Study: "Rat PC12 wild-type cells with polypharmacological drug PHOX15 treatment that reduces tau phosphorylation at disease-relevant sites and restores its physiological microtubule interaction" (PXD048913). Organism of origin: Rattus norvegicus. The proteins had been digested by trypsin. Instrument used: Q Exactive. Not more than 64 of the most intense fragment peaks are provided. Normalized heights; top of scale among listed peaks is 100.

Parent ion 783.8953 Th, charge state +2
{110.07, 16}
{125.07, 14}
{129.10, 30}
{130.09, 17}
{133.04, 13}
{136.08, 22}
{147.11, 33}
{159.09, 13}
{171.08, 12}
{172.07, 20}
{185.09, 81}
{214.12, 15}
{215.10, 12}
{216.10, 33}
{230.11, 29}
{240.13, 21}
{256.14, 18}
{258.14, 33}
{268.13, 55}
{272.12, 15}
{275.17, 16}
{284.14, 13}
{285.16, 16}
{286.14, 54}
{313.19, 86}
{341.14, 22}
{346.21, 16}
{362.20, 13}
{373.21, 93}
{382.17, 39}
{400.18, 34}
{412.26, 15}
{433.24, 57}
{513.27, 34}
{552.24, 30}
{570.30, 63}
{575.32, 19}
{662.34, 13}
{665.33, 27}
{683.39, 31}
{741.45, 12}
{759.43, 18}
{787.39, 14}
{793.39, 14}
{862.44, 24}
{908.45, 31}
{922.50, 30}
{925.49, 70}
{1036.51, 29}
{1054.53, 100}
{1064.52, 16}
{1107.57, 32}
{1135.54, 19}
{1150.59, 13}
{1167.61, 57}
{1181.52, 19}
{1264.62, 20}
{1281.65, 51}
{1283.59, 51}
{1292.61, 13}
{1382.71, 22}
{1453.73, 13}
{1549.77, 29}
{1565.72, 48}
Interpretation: (ac)-AATNLENQLHSAQK
Posterior probability: 0.99
Modified residues: acetylation on the N-terminus; Calculated mass: 1565.7798 Da; Precursor mass error: -2.4 ppm; Matched intensity: 55%; Cleavages seen: 12 of 13; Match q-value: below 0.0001; Species: Rattus norvegicus; Neutral mass: 1565.776 Da; Order not shown by the fragments: N7-Q8
Interpreted peaks:
147.11,y1
275.17,y2
346.21,y3
433.24,y4
570.30,y5
683.39,y6
925.49,y8
1054.53,y9
1167.61,y10
1281.65,y11
1382.71,y12
1453.73,y13
185.09,b2
286.14,b3
400.18,b4
513.27,b5
1292.61,b12
129.10,y1-H2O
130.09,y1-NH3
908.45,y8-NH3
1036.51,y9-H2O
1150.59,y10-NH3
1264.62,y11-NH3
268.13,b3-H2O
382.17,b4-H2O
258.14,a3
216.10,int TN
110.07,H immonium